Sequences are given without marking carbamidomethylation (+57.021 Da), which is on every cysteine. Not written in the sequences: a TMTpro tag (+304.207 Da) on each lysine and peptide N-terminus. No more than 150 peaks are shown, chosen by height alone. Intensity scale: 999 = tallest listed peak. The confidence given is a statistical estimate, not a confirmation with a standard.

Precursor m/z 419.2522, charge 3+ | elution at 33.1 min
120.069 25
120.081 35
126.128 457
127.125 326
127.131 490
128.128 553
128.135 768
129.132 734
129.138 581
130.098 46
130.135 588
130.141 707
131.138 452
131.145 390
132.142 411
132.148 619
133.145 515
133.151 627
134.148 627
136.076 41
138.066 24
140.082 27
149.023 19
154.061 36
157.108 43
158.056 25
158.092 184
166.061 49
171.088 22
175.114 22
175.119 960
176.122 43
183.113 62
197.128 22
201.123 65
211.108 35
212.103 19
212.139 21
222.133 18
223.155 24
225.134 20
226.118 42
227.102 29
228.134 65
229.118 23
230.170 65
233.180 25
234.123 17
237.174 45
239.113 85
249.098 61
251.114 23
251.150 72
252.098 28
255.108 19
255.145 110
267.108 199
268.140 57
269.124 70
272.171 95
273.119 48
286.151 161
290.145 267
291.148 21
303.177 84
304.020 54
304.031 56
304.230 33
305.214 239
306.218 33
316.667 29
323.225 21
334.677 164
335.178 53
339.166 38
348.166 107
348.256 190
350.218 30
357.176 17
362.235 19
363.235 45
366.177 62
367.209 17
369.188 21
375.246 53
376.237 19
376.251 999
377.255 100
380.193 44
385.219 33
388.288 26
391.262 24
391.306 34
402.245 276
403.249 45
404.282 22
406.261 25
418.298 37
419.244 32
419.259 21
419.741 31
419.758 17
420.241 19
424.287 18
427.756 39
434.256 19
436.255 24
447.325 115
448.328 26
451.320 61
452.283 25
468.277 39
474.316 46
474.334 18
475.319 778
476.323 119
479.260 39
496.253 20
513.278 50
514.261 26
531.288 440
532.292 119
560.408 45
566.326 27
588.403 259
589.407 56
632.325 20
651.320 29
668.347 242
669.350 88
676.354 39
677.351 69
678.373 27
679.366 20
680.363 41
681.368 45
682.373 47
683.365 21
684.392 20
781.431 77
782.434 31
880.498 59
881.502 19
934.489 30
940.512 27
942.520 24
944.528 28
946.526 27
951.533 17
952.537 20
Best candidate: AVIHEVQR
Conf.: 95%
Calculated mass: 1254.7369 Da
Matched intensity: 85%
Measured neutral mass: 1254.735 Da
Assignments: 175.119: y1 | 303.177: y2 | 402.245: y3 | 531.288: y4 | 668.347: y5 | 334.677: y5++ | 781.431: y6 | 880.498: y7 | 376.251: b1 | 475.319: b2 | 588.403: b3 | 363.235: b4++ | 427.756: b5++ | 157.108: y1-H2O | 158.092: y1-NH3 | 286.151: y2-NH3 | 385.219: y3-NH3 | 513.278: y4-H2O | 514.261: y4-NH3 | 651.320: y5-NH3 | 348.256: a1 | 447.325: a2 | 560.408: a3 | 201.123: EV-CO internal | 211.108: EV-H2O internal | 223.155: IH-CO internal | 228.134: VQ internal | 229.118: EV internal | 239.113: HE-CO internal | 249.098: HE-H2O internal | 251.150: IH internal | 267.108: HE internal | 339.166: EVQ-H2O internal | 348.166: HEV-H2O internal | 350.218: VIH internal | 357.176: EVQ internal | 366.177: HEV internal | 380.193: IHE internal | 479.260: VIHE internal | 305.214: tag ion | 126.128: reporter ion | 127.125: reporter ion | 127.131: reporter ion | 128.128: reporter ion | 128.135: reporter ion | 129.132: reporter ion | 129.138: reporter ion | 130.135: reporter ion | 130.141: reporter ion | 131.138: reporter ion | 131.145: reporter ion | 132.142: reporter ion | 132.148: reporter ion | 133.145: reporter ion | 133.151: reporter ion | 134.148: reporter ion | 176.122: y1 isotope | 306.218: tag ion isotope | 335.178: y5++ isotope | 377.255: b1 isotope | 403.249: y3 isotope | 448.328: a2 isotope | 476.323: b2 isotope | 532.292: y4 isotope | 589.407: b3 isotope | 669.350: y5 isotope | 782.434: y6 isotope | 881.502: y7 isotope

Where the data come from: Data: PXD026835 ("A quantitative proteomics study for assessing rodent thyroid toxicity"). Sample species: Rattus norvegicus. Conditions of this sample: strain: Wistar (RjHan:WI), male; material: liver; fraction: 2. The protein sample was treated with trypsin for digestion. The instrument was Q Exactive HF, and the fragmentation method was HCD.